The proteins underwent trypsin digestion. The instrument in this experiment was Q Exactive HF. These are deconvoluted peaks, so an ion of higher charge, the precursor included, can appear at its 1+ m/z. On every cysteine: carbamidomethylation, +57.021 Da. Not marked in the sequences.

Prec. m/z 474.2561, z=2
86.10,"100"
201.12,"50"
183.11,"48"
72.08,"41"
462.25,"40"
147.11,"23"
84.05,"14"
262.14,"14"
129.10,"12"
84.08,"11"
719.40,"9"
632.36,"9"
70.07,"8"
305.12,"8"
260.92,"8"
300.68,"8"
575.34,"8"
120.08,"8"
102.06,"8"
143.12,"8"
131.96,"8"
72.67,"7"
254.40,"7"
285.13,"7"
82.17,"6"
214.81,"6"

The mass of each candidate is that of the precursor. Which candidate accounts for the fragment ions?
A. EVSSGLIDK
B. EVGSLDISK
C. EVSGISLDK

C

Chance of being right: 99%
Fragment ions:
mz,ion
86.10,imm. L/I
201.12,a2+
72.08,imm. V
462.25,y4+
147.11,y1+
84.05,imm. E-H2O
262.14,y2+
129.10,y1-H2O+
84.08,imm. K-NH3
719.40,y7+
632.36,y6+
575.34,y5+
102.06,a1+